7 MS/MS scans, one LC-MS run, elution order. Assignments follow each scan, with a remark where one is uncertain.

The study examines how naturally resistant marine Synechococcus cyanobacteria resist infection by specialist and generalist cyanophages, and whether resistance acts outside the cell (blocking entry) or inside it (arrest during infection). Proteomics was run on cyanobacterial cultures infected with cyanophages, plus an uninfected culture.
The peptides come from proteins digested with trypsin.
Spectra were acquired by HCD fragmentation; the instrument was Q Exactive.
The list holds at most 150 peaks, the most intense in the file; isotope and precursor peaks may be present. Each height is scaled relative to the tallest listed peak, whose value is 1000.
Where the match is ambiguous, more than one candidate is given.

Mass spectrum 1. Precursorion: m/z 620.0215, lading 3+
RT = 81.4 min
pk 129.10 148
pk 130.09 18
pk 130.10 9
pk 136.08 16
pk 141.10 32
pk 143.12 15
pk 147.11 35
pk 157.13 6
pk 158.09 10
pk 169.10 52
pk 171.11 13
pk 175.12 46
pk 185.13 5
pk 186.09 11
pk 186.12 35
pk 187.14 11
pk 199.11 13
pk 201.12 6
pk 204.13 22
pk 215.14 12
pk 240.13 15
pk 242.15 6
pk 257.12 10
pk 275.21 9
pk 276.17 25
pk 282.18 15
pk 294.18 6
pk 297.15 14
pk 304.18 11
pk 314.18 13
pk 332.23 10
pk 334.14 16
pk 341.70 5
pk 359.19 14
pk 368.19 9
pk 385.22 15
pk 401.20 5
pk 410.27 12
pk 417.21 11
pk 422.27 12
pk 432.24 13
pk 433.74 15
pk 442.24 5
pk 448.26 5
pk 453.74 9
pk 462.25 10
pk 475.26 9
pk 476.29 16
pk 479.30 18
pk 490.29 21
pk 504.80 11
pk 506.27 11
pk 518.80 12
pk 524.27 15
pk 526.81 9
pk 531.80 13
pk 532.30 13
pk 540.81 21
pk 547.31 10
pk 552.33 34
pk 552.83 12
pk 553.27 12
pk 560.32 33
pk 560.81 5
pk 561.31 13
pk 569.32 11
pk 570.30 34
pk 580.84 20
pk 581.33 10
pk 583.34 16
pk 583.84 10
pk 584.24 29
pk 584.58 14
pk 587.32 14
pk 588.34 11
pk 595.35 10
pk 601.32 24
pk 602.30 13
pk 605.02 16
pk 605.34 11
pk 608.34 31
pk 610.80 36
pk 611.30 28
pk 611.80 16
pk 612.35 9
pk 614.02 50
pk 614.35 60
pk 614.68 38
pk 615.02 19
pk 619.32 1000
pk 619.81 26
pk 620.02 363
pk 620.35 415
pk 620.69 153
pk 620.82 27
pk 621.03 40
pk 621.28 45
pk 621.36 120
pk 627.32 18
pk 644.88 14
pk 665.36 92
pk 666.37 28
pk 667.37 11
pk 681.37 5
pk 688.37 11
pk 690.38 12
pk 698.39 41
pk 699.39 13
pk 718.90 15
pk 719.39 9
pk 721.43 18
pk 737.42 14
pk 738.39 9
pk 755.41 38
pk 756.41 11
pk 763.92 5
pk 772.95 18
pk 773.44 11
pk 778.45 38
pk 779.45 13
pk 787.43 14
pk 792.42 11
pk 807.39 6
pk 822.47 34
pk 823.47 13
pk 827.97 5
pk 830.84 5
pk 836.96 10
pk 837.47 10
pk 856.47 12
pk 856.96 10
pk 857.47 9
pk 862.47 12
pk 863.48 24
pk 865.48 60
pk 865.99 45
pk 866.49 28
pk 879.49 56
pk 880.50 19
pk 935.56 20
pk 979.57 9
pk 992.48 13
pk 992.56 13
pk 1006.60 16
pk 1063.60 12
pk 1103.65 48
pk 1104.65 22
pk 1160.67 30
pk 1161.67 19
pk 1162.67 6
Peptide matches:
1. KGQAGQKPALTIGEFK(cam)K - 50%
2. KGQAGQKPALTIGE(cam)FKK - 20%
Peak identities, assuming the first: y1 147.11; y2 332.23; y3 479.30; y4 608.34; y5 665.36; y6 778.45; y7 879.49; y9 1063.60; y10 1160.67; y10(2+) 580.84; y11(2+) 644.88; y13(2+) 737.42; y14(2+) 772.95; y15(2+) 836.96; y16(2+) 865.48; b2 186.12; b3 314.18; b4 385.22; b5 442.24; b6 570.30; b7 698.39; b9(2+) 433.74; b10 979.57; b10(2+) 490.29; b11(2+) 540.81; b14(2+) 690.38; b15(2+) 763.92; b16(2+) 856.47; y1-18 129.10; y1-17 130.09; y7-17 862.47; y15-18(2+) 827.97; b2-17 169.10; b3-17 297.15; b4-17 368.19; b6-17 553.27; b7-17 681.37; b11-18(2+) 531.80; b12-18(2+) 588.34; b15-17(2+) 755.41; precursor-18(3+) 614.02; precursor(3+) 620.02; IG-28 internal 143.12; AL-28 internal 157.13; GQ-28 internal 158.09; IG internal 171.11; AL internal 185.13; GQ internal 186.09; LT-28 internal 187.14; LT internal 215.14; GQA internal 257.12; PAL internal 282.18; GEF internal 334.14; TIGE internal 401.20; KPAL internal 410.27; y1-18 13C 130.10; b11-18(2+) 13C 532.30; y10(2+) 13C 581.33; precursor-18(3+) 13C 614.35; precursor-18(3+) 13C2 614.68; precursor-18(3+) 13C3 615.02; precursor(3+) 13C 620.35; precursor(3+) 13C2 620.69; precursor(3+) 13C3 621.03; y5 13C 666.37; y5 13C2 667.37; b7 13C 699.39; y6 13C 779.45; y15(2+) 13C 837.47; y16(2+) 13C 865.99; y16(2+) 13C2 866.49; y10 13C 1161.67; y10 13C2 1162.67

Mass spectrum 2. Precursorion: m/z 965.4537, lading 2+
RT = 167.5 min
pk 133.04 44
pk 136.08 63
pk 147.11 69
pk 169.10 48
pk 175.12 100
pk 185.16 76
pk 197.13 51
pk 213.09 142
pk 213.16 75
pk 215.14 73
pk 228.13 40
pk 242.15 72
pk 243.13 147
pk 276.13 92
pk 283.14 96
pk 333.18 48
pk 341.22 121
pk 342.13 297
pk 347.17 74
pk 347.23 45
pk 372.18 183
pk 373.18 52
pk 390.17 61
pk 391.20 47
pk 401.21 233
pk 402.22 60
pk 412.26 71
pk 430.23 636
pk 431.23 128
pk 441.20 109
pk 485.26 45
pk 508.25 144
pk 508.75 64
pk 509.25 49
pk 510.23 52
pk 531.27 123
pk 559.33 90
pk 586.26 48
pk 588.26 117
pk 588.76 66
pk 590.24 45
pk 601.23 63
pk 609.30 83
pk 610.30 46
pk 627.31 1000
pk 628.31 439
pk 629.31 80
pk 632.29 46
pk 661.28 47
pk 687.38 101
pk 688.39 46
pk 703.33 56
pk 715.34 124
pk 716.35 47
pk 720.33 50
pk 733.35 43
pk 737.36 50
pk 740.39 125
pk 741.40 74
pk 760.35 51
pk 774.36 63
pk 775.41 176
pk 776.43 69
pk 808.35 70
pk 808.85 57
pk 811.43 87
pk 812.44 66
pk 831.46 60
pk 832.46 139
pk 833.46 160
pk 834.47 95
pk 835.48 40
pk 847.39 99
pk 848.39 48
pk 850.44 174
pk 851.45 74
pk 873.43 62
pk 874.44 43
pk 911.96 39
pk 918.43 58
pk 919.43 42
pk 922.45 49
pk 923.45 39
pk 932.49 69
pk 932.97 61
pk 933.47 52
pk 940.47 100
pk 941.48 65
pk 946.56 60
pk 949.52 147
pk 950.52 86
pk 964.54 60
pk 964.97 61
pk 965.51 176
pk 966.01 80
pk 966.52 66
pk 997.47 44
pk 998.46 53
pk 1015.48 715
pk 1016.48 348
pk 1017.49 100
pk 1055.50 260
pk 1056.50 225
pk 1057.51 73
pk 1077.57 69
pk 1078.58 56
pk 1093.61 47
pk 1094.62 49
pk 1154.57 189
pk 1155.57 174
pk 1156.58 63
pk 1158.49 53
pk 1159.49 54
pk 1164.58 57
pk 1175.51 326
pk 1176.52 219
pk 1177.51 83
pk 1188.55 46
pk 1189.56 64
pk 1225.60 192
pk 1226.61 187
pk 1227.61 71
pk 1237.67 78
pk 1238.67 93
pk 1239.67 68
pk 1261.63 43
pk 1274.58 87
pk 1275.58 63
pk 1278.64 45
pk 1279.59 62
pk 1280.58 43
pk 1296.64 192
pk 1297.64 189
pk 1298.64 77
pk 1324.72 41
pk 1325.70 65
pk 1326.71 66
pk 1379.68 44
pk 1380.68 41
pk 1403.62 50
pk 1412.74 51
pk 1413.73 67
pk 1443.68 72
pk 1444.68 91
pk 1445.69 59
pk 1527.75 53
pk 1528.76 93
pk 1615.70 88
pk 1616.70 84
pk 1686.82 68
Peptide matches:
1. FQNFLDNQM(ox)PQEVFR with an M+1 precursor - 55%
Peak identities: y1 175.12; y6 775.41; y7 922.45; y10 1279.59; b2 276.13; b3 390.17; y7 13C 923.45

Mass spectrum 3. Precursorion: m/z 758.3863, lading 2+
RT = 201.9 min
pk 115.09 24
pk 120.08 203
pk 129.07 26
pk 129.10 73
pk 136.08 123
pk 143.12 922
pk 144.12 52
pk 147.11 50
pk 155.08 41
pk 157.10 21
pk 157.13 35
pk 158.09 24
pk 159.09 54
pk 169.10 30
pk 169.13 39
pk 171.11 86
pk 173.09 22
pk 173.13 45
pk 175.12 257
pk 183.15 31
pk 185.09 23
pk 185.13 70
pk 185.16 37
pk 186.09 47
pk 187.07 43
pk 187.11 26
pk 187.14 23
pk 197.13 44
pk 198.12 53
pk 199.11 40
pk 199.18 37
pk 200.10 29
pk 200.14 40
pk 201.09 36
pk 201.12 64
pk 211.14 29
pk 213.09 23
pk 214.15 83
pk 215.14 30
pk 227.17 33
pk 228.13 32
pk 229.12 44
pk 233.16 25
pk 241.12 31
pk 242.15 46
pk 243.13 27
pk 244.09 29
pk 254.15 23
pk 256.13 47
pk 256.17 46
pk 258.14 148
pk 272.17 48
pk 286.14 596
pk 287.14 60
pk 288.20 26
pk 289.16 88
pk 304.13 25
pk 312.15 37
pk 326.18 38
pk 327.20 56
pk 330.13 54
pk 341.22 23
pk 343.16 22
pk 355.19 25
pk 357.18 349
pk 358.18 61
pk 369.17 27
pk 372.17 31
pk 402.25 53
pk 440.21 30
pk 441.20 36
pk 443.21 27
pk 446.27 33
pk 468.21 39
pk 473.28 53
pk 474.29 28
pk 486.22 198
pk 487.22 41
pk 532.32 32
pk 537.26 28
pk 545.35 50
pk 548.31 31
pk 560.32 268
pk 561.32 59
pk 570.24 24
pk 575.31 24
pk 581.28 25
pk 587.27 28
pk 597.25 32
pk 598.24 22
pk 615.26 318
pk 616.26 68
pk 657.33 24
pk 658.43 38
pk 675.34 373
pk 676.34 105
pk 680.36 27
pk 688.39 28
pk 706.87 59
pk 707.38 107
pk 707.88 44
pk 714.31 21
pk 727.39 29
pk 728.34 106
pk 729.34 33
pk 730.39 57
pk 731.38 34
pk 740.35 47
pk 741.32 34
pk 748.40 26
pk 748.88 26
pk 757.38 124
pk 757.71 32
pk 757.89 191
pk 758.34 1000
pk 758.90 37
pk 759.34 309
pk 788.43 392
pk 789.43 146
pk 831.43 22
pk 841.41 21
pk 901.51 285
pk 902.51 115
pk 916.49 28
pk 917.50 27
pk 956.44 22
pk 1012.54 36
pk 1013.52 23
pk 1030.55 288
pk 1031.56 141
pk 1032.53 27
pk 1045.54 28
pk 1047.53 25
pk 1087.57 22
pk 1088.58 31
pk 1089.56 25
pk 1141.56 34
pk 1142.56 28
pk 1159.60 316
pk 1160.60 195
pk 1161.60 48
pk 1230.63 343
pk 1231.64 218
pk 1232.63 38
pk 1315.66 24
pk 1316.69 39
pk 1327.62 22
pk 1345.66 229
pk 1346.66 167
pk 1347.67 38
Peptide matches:
1. (cam)-IDAEELLDSAINR - 85%
Peak identities: y1 175.12; y2 289.16; y3 402.25; y4 473.28; y5 560.32; y6 675.34; y7 788.43; y8 901.51; y9 1030.55; y10 1159.60; y11 1230.63; y12 1345.66; b1 171.11; b2 286.14; b3 357.18; b4 486.22; b5 615.26; b6 728.34; y1-17 158.09; y6-18 657.33; y9-18 1012.54; y9-17 1013.52; b4-18 468.21; b5-18 597.25; a1 143.12; a2 258.14; a5 587.27; AI-28 internal 157.13; AE-28 internal 173.09; AI internal 185.13; DA internal 187.07; LL-28 internal 199.18; IN-28 internal 200.14; AE internal 201.09; LD-28 internal 201.12; EL-28 internal 215.14; LL internal 227.17; IN internal 228.13; LD internal 229.12; EL internal 243.13; AEE internal 330.13; EEL internal 372.17; AEEL internal 443.21; a1 13C 144.12; b2 13C 287.14; b3 13C 358.18; y4 13C 474.29; b4 13C 487.22; y5 13C 561.32; b5 13C 616.26; y6 13C 676.34; b6 13C 729.34; y7 13C 789.43; y8 13C 902.51; y9 13C 1031.56; y10 13C 1160.60; y10 13C2 1161.60; y11 13C 1231.64; y12 13C 1346.66; y12 13C2 1347.67

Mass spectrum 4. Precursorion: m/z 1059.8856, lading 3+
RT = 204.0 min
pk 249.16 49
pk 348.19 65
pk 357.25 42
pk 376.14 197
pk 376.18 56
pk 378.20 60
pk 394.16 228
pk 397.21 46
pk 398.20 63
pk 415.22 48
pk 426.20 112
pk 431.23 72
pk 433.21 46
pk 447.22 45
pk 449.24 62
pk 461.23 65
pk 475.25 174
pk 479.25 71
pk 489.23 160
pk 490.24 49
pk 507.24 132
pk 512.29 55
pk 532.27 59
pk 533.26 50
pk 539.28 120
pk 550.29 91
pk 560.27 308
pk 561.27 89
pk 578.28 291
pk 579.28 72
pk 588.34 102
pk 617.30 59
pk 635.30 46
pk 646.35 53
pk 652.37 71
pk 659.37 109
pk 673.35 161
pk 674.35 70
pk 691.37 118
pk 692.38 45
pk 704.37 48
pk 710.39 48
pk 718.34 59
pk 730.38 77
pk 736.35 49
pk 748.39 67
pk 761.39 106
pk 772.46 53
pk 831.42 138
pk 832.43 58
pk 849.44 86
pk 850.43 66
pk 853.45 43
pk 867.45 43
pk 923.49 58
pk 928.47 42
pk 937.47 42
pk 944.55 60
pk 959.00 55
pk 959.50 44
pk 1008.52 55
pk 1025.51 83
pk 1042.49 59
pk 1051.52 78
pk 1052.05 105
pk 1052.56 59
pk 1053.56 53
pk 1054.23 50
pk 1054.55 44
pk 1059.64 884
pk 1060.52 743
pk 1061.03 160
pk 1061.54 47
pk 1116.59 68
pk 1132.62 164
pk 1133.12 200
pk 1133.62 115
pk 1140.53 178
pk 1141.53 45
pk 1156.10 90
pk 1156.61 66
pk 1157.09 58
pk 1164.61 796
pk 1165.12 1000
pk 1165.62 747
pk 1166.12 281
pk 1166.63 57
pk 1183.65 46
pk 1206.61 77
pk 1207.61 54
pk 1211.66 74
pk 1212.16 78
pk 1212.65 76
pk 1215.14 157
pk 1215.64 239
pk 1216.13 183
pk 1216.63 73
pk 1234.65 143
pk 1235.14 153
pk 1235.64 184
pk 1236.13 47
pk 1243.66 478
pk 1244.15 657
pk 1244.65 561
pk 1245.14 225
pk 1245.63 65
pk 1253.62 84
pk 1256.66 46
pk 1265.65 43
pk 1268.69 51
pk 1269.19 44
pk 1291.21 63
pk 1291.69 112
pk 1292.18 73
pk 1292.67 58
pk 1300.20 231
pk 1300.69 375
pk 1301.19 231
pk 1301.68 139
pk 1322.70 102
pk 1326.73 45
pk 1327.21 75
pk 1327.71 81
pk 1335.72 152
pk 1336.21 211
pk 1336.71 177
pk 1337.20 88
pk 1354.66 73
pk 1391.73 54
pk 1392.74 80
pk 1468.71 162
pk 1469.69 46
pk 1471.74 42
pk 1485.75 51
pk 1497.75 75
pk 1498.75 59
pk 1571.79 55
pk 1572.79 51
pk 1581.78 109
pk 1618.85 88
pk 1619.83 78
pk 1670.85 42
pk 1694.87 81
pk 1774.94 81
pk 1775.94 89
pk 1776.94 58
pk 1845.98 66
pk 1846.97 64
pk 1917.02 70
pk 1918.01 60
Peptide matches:
1. ETYLALGTPGASVAAGVNLM(ox)K(cm)DTALAIVNDK - 35%
Peak identities: y3 376.18; y4 475.25; y5 588.34; y6 659.37; y7 772.46; y9 944.55; y14 1619.83; y22(2+) 1116.59; y28(2+) 1392.74; b3 394.16; b4 507.24; b5 578.28; b6 691.37; b7 748.39; b8 849.44; y23-18(2+) 1156.10; y26-18(2+) 1291.69; b4-18 489.23; b5-18 560.27; b6-18 673.35; b7-18 730.38; b8-18 831.42; b9-18 928.47; b21-17(2+) 1051.52; a4 479.25; a5 550.29; YLA internal 348.19; TYL internal 378.20; TYLA internal 449.24; NLM(ox)K(cm) internal 561.27; b4-18 13C 490.24; b5 13C 579.28; b6-18 13C 674.35; b8-18 13C 832.43; b8 13C 850.43; y23-18(2+) 13C 1156.61; y26-18(2+) 13C 1292.18

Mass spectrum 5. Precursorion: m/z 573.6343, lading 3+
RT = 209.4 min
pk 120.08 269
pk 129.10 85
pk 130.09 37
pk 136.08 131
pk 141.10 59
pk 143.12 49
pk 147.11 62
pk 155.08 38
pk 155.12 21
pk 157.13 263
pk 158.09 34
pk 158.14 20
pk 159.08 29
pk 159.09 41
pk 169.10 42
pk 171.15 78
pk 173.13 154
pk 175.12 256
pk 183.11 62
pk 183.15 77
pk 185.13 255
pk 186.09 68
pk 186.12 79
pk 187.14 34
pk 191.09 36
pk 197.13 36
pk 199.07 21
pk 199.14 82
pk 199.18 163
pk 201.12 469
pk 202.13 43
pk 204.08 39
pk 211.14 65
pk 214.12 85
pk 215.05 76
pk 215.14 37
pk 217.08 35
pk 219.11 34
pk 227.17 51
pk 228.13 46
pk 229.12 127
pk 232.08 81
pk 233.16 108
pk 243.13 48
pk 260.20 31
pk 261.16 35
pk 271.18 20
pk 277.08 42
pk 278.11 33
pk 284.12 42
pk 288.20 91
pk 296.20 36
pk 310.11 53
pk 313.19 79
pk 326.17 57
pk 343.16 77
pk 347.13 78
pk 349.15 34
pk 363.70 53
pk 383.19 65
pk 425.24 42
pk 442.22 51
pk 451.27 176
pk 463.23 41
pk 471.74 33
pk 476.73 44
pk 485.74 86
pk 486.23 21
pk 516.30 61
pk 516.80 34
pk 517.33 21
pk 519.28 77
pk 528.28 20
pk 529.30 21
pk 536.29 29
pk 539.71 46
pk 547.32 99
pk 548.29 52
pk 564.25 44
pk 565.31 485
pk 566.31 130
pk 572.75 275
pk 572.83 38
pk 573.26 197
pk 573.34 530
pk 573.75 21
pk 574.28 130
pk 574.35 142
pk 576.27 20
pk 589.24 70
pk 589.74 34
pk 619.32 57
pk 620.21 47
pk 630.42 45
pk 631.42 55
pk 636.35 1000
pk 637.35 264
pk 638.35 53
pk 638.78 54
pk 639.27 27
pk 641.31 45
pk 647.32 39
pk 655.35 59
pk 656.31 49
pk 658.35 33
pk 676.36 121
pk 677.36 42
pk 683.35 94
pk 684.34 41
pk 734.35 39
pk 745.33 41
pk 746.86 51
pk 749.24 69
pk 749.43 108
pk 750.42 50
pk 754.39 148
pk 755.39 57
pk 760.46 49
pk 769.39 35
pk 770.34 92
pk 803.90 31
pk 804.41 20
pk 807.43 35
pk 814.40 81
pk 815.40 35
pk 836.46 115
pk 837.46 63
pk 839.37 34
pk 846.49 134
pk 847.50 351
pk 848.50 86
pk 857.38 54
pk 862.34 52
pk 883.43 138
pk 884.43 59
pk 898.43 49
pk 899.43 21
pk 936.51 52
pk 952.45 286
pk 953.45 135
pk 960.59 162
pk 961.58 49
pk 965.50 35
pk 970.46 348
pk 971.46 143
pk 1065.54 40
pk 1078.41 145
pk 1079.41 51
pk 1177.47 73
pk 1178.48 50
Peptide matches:
1. LLDH(cam)FAESIANYLR - 55%
2. LLD(cam)HFAESIANYLR - 15%
Peak identities, assuming the first: y1 175.12; y2 288.20; y3 451.27; y4 565.31; y5 636.35; y6 749.43; y7 836.46; y8 965.50; y12(2+) 746.86; b2 227.17; b4 536.29; b5 683.35; b6 754.39; b7 883.43; b7(2+) 442.22; b8 970.46; b8(2+) 485.74; y1-17 158.09; y2-17 271.18; y4-17 548.29; y5-17 619.32; b8-18 952.45; b8-18(2+) 476.73; b9-18 1065.54; a2 199.18; a5 655.35; IA-28 internal 157.13; SI-28 internal 173.13; SI-18 internal 183.11; IA internal 185.13; AN internal 186.09; ES-18 internal 199.07; SI internal 201.12; ES internal 217.08; FA internal 219.11; LD internal 229.12; NY internal 278.11; DH(cam) internal 310.11; ANY internal 349.15; imm(F) 120.08; imm(Y) 136.08; IA-28 internal 13C 158.14; SI internal 13C 202.13; b8(2+) 13C 486.23; y4 13C 566.31; y5 13C 637.35; y5 13C2 638.35; b6 13C 755.39; y7 13C 837.46; b7 13C 884.43; b8-18 13C 953.45; b8 13C 971.46

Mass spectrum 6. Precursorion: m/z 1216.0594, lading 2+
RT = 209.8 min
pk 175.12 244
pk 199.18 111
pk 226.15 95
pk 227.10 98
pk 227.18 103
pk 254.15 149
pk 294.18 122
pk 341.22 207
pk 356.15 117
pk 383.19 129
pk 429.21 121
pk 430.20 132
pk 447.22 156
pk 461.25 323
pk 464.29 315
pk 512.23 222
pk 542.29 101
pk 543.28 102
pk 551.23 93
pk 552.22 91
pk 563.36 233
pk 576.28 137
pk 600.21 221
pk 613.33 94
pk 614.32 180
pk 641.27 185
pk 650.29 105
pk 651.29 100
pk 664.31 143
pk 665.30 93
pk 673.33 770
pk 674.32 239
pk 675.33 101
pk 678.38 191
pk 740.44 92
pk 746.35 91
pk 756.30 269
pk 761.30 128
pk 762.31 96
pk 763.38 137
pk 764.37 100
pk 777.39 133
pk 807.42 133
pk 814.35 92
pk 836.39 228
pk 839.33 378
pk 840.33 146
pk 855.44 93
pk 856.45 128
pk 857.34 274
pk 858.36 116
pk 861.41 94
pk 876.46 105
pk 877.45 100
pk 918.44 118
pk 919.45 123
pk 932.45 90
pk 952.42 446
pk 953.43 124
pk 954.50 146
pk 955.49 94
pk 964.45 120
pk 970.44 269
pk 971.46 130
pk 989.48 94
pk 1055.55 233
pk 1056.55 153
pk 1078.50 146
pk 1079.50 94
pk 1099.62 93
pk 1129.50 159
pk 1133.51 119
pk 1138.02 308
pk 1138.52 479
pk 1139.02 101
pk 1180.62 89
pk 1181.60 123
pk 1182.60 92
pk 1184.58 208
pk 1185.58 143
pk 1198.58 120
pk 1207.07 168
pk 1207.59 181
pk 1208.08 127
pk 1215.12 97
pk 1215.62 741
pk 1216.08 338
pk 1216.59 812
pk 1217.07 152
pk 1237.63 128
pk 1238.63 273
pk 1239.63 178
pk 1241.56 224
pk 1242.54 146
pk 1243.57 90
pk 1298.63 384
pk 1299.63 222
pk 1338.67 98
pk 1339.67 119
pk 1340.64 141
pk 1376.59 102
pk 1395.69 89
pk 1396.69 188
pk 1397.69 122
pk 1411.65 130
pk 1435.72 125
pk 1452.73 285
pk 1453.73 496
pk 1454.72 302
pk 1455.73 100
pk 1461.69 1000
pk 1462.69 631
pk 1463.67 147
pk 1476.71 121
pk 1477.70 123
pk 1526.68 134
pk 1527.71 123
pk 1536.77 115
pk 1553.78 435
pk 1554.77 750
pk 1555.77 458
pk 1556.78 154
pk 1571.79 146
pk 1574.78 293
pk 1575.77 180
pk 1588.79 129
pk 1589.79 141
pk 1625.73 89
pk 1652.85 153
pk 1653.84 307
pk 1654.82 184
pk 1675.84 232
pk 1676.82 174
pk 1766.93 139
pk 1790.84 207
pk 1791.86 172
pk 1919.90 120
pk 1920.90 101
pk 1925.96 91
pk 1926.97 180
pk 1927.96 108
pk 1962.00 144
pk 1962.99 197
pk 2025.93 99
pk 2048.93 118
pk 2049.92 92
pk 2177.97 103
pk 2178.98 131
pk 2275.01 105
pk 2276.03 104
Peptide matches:
1. (cam)-VPEEEDTIYNETFEDVGLFK - 85%
Peak identities: y2 294.18; y4 464.29; y5 563.36; y6 678.38; y7 807.42; y8 954.50; y9 1055.55; y10 1184.58; y11 1298.63; y12 1461.69; y13 1574.78; y14 1675.84; y15 1790.84; y16 1919.90; y17 2048.93; y18 2177.97; y19 2275.01; y19(2+) 1138.02; b2 254.15; b3 383.19; b4 512.23; b5 641.27; b6 756.30; b7 857.34; b8 970.44; b9 1133.51; b11 1376.59; y19-17(2+) 1129.50; b7-18 839.33; b8-18 952.42; a2 226.15; precursor-18(2+) 1207.07; PEE internal 356.15; PEEED internal 600.21; b7-18 13C 840.33; b8-18 13C 953.43; y9 13C 1056.55; y19(2+) 13C 1138.52; y19(2+) 13C2 1139.02; y10 13C 1185.58; y11 13C 1299.63; y12 13C 1462.69; y13 13C 1575.77; y16 13C 1920.90; y17 13C 2049.92; y18 13C 2178.98; y19 13C 2276.03

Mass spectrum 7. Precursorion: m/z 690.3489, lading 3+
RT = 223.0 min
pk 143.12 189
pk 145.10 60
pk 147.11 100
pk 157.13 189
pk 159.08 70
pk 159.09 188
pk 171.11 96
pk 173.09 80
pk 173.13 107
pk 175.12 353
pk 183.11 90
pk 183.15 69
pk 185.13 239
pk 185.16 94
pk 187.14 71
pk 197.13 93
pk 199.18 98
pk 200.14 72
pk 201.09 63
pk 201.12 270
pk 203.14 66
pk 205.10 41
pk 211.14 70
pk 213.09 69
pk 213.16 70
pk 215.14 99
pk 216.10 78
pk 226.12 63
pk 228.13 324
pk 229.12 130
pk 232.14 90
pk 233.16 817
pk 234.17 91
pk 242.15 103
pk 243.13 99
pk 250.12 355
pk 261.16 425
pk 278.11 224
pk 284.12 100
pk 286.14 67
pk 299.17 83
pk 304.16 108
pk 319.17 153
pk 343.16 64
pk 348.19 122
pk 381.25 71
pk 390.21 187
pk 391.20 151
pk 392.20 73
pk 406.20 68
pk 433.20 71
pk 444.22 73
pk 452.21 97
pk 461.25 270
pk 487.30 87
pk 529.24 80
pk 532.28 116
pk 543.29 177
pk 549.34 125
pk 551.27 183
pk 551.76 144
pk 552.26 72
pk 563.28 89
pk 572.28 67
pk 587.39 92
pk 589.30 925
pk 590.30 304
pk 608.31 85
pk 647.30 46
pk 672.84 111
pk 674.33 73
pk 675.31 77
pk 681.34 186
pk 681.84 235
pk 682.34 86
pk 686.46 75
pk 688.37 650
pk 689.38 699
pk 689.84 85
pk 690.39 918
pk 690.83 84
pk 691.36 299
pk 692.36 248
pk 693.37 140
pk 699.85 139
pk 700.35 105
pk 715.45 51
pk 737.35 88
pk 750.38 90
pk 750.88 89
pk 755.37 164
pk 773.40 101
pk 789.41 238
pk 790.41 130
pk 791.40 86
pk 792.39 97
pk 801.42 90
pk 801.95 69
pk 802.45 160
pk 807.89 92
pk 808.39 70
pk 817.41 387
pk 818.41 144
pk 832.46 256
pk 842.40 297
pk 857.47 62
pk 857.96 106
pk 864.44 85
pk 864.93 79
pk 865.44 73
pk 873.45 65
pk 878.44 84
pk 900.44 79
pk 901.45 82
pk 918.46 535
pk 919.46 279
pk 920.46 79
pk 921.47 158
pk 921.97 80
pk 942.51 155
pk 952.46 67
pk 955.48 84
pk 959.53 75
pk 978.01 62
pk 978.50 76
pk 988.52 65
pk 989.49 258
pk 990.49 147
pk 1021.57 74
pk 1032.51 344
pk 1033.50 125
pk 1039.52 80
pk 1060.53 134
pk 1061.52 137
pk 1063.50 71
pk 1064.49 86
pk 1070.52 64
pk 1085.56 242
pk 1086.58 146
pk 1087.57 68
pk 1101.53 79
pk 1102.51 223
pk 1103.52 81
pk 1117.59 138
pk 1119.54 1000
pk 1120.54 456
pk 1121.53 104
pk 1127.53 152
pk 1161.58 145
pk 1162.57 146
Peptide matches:
1. NYISSVQITAAETVGVEER with an M+3 precursor - 55%
2. NYISSVQ(deam)ITAAETVGVEER with an M+2 precursor - 35%
Peak identities, assuming the first: y1 175.12; y2 304.16; y3 433.20; y4 532.28; y5 589.30; y6 688.37; y7 789.41; y8 918.46; y9 989.49; y10 1060.53; y11 1161.58; b2 278.11; b3 391.20; b7 792.39; y8-18 900.44; b6-17 647.30; b9-18 988.52; a2 250.12; GVE internal 286.14; b3 13C 392.20; y5 13C 590.30; y7 13C 790.41; y8-18 13C 901.45; y8 13C 919.46; y8 13C2 920.46; y8 13C3 921.47; y10 13C 1061.52; y11 13C 1162.57